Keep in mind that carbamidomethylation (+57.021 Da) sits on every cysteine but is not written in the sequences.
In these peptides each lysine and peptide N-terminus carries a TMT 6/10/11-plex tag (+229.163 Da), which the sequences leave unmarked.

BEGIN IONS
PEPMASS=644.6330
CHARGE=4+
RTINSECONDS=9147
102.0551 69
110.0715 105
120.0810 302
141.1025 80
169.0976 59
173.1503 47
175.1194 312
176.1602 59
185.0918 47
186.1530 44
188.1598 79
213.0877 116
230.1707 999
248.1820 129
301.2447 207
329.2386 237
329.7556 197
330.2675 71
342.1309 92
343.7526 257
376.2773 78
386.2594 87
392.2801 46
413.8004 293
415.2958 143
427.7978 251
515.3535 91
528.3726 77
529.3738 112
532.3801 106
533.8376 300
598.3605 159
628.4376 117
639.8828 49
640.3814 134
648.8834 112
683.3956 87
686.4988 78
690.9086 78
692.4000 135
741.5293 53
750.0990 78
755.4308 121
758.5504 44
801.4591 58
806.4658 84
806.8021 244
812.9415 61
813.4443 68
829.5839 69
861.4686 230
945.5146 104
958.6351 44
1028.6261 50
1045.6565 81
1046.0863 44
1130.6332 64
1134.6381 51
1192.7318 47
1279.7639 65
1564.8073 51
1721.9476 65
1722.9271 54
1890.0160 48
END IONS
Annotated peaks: 175.1194 y1, 532.3801 y2, 758.5504 y4, 829.5839 y5, 415.2958 y5^2, 958.6351 y6, 1045.6565 y7, 1192.7318 y8, 1279.7639 y9, 640.3814 y9^2, 690.9086 y10^2, 755.4308 y11^2, 812.9415 y12^2, 1721.9476 y13, 861.4686 y13^2, 1890.0160 y15, 945.5146 y15^2, 329.2386 b1, 686.4988 b2, 343.7526 b2^2, 392.2801 b3^2, 427.7978 b4^2, 533.8376 b6^2, 598.3605 b7^2, 648.8834 b8^2, 692.4000 b9^2, 515.3535 y2-17, 628.4376 y3-17, 741.5293 y4-17, 1028.6261 y7-17, 639.8828 b8-18^2, 683.3956 b9-18^2, 301.2447 a1, 141.1025 PA-28 internal, 169.0976 PA internal, 185.0918 PD-28 internal, 213.0877 PD internal, 342.1309 PDE internal, 102.0551 E immonium, 120.0810 F immonium, 230.1707 tag ion, 813.4443 y12^2 isotope
Hits:
  VKPAPDETSFSEALLKR | 99%
Mods: only the fixed ones | Chemical formula: C108[13C]12H198N25[15N]3O33 | Backbone bonds with an ion: 15 of 16 | Protein match: Interleukin enhancer-binding factor 2 (Ilf2, Q9CXY6) | Protein positions: 44-60 | Species: Mus musculus | Neutral mass: 2574.503 Da | Residues whose order the peaks leave open: none

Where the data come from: Species of origin: Mus musculus. The study asks how a stem-loop in the 5' UTR of mouse Hoxa9 mRNA recruits ribosomes through rRNA expansion segment ES9S. RNA-protein complexes were pulled down with 4xS1m-aptamer fusion RNAs (Hoxa9 elements P3 and P4 in C3H/10T1/2 cell lysate; Hoxa9 IRES180 and an unrelated viral IRES in E11.5 embryo lysate) against an aptamer-only control, and quantified by TMT 6plex. The sample: strain: C3H/10T1/2; material: cell lysate; extract: 4xS1m aptamer RNA pulldown, RNase A eluate. The digestion used trypsin. MS/MS on LTQ Orbitrap Elite, fragmentation by HCD.